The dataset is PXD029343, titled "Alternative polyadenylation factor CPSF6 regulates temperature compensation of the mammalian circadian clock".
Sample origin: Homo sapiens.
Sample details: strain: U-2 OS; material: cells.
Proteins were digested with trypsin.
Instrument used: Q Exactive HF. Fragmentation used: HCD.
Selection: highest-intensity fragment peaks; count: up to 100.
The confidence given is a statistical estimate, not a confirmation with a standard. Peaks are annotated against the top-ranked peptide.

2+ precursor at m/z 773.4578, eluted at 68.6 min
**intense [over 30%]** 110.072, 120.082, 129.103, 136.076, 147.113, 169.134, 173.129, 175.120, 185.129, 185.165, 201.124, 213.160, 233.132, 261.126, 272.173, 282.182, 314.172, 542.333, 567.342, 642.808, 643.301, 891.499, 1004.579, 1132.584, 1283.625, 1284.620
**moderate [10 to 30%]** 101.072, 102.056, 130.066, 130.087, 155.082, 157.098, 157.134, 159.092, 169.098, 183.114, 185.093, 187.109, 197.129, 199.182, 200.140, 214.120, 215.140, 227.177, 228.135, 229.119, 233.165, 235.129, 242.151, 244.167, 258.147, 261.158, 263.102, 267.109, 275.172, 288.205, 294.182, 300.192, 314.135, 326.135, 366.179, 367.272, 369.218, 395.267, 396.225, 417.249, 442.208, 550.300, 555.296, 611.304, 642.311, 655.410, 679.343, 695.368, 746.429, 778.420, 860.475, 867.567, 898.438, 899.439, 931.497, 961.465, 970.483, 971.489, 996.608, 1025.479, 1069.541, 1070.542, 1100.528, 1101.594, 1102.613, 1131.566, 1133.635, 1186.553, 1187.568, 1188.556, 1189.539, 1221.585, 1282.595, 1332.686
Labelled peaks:
mz,ion
101.072,imm. Q
102.056,imm. E
110.072,imm. H
129.103,y1-H2O
130.087,y1-NH3
147.113,y1
157.134,a2
185.129,b2
258.147,y2-NH3
275.172,y2
314.172,b3
366.179,EVH internal
396.225,PGLQ internal
542.333,y5
550.300,b5
567.342,y10++
655.410,y6
679.343,b6
778.420,b7
867.567,y8
891.499,b8
996.608,y9
1004.579,b9
Likeliest peptide: AIEVHEVLLPGLQK, very high
Modified residues: none; Share of listed intensity explained: 28%; Bond coverage: 10 of 13; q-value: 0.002; Source protein: Fumarate hydratase, mitochondrial (FH, P07954); Taxon: Homo sapiens; Cleavage: one end was not made by the enzyme; Order taken from the database: A1-I2, P10-L12